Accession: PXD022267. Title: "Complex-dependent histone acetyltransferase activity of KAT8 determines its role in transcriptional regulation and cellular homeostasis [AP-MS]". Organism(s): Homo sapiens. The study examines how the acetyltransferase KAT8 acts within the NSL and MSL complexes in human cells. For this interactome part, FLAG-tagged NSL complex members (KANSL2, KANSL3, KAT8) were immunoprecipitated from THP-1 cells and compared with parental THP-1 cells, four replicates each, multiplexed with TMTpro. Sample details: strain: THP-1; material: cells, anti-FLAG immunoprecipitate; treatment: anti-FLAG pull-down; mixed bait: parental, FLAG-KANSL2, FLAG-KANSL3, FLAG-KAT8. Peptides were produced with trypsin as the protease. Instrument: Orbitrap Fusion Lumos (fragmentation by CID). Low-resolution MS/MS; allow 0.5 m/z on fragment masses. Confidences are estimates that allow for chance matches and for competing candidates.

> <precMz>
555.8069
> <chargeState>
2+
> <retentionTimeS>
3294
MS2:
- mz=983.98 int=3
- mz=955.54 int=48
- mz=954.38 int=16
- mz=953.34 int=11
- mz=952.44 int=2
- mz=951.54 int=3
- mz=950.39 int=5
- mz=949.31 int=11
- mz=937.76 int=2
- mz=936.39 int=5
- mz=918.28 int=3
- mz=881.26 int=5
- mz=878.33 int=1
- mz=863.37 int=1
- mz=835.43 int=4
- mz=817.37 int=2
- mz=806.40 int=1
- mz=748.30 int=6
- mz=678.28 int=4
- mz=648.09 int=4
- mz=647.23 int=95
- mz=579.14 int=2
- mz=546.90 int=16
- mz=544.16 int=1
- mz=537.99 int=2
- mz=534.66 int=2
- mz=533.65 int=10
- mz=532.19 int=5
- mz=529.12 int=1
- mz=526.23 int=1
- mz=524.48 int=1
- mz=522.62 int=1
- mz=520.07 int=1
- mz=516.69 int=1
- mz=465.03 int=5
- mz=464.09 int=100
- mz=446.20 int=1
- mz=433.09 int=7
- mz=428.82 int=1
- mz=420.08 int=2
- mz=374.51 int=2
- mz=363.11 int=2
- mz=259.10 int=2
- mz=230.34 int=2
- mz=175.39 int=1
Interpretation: (tmtpro)-QVDTSTR, probability 0.99
Formula: C39[13C]7H80N12[15N]2O17
Precursor mass error: -0.8 ppm
Backbone bonds with an ion: 6 of 6
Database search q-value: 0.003
Taxon: Homo sapiens
Measured neutral mass: 1109.599 Da
Termini: one end was not made by the enzyme
Order taken from the database: none
Ion assignments: 259.10 is y_2-17, 363.11 is y_3, 433.09 is b_1, 464.09 is y_4, 465.03 is y_4 iso1, 532.19 is b_2, 546.90 is precursor-18^2, 647.23 is b_3, 648.09 is b_3 iso1, 678.28 is y_6, 748.30 is b_4, 817.37 is b_5-18, 835.43 is b_5, 918.28 is b_6-18, 936.39 is b_6